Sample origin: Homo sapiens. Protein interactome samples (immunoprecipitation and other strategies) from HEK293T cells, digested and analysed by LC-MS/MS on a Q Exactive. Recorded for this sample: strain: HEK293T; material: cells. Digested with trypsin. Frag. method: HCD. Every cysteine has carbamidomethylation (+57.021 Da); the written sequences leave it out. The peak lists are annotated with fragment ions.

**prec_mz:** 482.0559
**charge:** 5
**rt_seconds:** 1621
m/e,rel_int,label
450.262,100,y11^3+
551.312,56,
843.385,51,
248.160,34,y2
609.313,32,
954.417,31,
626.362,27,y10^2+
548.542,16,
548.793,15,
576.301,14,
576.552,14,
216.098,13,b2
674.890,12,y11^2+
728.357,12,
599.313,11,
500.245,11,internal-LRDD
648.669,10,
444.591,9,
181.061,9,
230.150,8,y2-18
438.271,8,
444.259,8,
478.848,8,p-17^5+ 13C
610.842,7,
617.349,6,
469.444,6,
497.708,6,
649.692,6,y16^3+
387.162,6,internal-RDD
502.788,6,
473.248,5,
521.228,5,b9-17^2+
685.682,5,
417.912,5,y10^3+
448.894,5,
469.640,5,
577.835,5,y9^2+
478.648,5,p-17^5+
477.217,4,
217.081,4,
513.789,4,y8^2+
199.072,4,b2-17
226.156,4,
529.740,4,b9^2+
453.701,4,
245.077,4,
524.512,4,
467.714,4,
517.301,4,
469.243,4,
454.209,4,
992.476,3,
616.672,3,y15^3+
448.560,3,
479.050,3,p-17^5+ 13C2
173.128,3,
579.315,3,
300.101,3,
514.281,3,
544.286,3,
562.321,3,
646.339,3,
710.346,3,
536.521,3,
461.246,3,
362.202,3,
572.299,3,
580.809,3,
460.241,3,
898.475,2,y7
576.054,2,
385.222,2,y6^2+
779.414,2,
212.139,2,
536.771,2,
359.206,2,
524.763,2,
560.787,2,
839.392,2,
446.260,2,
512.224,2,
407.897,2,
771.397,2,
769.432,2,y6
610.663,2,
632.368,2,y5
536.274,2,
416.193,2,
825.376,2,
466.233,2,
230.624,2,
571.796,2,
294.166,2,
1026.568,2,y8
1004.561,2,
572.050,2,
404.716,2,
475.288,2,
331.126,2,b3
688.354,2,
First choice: SQDEVLRDDPPKKEHLRDTK
Posterior probability: 99%
Formula: C101H168N32O36 | Monoisotopic mass: 2405.2299 Da | Matched intensity: 36% | Backbone bonds with an ion: 12 of 19 | From protein: CWF19-like protein 2 (CWF19L2, Q2TBE0) | Protein's organism: Homo sapiens | Residues the ladder does not order: S1-Q2, L6-D9, L16-D18, T19-K20